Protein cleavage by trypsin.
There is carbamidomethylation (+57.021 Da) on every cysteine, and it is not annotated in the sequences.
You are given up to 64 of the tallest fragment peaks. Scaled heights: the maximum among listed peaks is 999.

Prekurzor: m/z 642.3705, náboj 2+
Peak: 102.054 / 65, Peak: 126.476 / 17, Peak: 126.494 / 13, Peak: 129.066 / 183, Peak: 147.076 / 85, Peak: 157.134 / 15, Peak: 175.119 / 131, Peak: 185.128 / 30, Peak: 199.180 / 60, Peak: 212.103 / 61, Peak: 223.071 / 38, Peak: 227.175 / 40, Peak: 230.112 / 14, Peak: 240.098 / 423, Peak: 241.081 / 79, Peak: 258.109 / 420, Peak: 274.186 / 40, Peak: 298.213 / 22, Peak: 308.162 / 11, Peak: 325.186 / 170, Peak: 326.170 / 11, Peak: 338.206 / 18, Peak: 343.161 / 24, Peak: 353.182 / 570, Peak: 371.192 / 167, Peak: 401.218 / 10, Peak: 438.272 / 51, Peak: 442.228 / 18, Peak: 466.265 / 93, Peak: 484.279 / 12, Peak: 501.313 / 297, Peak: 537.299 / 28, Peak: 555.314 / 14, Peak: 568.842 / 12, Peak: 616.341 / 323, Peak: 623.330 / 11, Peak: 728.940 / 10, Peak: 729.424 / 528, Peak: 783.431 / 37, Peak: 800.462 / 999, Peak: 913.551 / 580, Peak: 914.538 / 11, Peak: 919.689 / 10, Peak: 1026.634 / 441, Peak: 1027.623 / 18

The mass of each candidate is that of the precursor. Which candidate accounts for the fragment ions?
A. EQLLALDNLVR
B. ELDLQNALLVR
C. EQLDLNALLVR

Option: A; peptide: EQLLALDNLVR.

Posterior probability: 99%
Assignments: 102.054 [a1] | 157.134 [LA-CO internal] | 175.119 [y1] | 185.128 [LA internal] | 199.180 [LL-CO internal] | 227.175 [LL internal] | 230.112 [a2] | 240.098 [b2-H2O] | 241.081 [b2-NH3] | 258.109 [b2] | 274.186 [y2] | 298.213 [LLA internal] | 343.161 [LDN internal] | 353.182 [b3-H2O] | 371.192 [b3] | 442.228 [DNLV internal] | 466.265 [b4-H2O] | 484.279 [b4] | 501.313 [y4] | 537.299 [b5-H2O] | 555.314 [b5] | 568.842 [y10-H2O++] | 616.341 [y5] | 729.424 [y6] | 783.431 [b7] | 800.462 [y7] | 913.551 [y8] | 1026.634 [y9]